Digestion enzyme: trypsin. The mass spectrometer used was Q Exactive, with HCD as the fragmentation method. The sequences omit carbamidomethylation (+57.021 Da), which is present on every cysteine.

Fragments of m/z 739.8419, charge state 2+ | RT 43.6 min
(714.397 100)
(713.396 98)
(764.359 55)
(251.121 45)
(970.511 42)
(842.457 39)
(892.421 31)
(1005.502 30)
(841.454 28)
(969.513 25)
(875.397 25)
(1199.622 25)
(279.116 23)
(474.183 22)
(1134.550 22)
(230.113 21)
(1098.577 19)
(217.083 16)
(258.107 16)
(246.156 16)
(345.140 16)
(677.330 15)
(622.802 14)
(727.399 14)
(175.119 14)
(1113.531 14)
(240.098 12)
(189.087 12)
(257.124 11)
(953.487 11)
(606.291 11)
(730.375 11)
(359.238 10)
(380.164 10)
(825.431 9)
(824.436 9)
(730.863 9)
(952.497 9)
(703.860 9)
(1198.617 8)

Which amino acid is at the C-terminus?
Lysine, symbol K.

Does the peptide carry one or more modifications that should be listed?
Negative.

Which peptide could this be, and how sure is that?
SEQELQSACDALK (prob. 99%)

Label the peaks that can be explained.
- a2, 189.09
- b2, 217.08
- b3, 345.14
- b4, 474.18
- y5, 606.29
- y11-H2O++, 622.80
- y6, 677.33
- y7, 764.36
- y8-NH3, 875.40
- y8, 892.42
- y9, 1005.50
- y10, 1134.55
Further peaks fit a co-eluting peptide: MFTQQQPQELAR, 2+, precursor 738.87. Ions: y1 175.12, y2 246.16, b2 279.12, y3 359.24, b3 380.16, y6 713.40, y7 841.45, y8 969.51, y10 1198.62